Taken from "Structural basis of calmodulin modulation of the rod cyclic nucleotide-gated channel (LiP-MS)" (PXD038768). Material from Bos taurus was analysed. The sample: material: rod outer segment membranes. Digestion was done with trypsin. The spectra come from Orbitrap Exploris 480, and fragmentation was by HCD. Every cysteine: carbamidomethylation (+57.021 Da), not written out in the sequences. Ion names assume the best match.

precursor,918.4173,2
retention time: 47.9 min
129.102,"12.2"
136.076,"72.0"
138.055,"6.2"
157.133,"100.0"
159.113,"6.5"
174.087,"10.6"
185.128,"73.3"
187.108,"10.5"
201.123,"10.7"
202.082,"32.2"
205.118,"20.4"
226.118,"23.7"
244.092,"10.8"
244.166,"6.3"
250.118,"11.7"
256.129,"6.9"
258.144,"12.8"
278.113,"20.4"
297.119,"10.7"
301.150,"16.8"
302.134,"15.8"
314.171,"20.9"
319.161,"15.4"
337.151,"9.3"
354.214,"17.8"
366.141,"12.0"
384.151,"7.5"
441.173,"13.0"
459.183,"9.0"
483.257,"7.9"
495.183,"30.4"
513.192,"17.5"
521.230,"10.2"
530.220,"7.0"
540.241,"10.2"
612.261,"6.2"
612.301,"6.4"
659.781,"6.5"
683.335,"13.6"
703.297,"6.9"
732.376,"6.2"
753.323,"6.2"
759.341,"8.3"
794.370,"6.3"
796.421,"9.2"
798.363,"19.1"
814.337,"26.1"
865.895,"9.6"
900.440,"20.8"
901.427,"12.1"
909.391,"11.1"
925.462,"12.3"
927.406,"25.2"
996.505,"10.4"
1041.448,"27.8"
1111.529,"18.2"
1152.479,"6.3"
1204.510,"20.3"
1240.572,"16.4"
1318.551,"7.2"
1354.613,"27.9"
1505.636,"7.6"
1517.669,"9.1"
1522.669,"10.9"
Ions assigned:
136.076,imm(Y)
157.133,a2
174.087,int NS-CO
185.128,b2
187.108,y2-H2O
202.082,int NS
205.118,y2
226.118,int PQ
244.092,int EN
250.118,int NY-CO
258.144,int KE
278.113,int NY
301.150,y3-H2O
302.134,y3-NH3
314.171,b3
319.161,y3
354.214,int PQK
483.257,int EPQK
612.301,int PQKEE
683.335,int PQKEEA
753.323,y13-NH3^2+
759.341,b13^2+
796.421,b7
925.462,b8
996.505,b9
1111.529,b10
1240.572,b11
1354.613,b12
1505.636,y13-NH3
1517.669,b13
1522.669,y13
Plausible peptides:
- AIEPQKEEADENYNSV	99%
Elemental formula: C77H118N20O32
Monoisotopic mass: 1834.8221 Da
Matched intensity: 62%
Cleavages seen: 10 of 15
Termini: one end was not made by the enzyme
Order taken from the database: A1-I2, P4-E7, S15-V16